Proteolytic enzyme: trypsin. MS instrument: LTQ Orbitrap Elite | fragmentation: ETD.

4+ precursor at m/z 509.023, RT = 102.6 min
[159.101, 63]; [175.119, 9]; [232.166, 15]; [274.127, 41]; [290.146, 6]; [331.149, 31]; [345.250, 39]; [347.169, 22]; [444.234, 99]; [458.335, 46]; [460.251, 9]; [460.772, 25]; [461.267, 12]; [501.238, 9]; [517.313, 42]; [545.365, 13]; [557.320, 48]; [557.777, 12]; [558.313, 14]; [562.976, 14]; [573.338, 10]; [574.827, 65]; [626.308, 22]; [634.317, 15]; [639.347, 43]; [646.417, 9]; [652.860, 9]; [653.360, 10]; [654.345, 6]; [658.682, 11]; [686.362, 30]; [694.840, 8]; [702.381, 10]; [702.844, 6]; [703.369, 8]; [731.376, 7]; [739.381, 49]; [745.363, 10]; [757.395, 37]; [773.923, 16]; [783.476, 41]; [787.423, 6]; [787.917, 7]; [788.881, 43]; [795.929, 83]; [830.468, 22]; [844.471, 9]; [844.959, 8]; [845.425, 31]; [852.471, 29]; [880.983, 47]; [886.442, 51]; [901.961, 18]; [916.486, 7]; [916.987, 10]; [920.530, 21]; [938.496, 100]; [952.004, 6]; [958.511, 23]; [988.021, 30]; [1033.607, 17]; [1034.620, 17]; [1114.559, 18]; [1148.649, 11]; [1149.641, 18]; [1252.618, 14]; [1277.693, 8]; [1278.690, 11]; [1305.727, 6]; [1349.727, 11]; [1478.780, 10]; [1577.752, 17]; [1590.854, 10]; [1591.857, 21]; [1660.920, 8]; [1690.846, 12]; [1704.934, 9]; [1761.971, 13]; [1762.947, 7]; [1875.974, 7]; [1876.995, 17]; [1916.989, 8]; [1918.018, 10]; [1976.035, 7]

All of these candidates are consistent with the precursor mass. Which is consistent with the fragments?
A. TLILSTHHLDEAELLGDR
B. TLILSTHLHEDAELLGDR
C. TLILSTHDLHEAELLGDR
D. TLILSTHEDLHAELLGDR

Answer: A

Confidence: 0.99
Matched peaks:
159.101: z1
175.119: y1
232.166: c2
274.127: z2
290.146: y2
331.149: z3
345.250: c3
347.169: y3
444.234: z4
458.335: c4
460.251: y4
460.772: c8++
501.238: z9++
517.313: c9++
545.365: c5
557.320: z5
557.777: z10++
573.338: y5
574.827: c10++
626.308: z11++
639.347: c11++
646.417: c6
686.362: z6
694.840: z12++
702.381: y6
739.381: c13++
745.363: z13++
757.395: z7
783.476: c7
788.881: z14++
795.929: c14++
845.425: z15++
852.471: c15++
880.983: c16++
886.442: z8
901.961: z16++
920.530: c8
938.496: c17++
958.511: z17++
1033.607: c9
1034.620: c9 isotope
1114.559: z10
1148.649: c10
1252.618: z11+H
1277.693: c11
1278.690: c11 isotope
1577.752: z14+H
1590.854: c14
1690.846: z15+H
1875.974: c17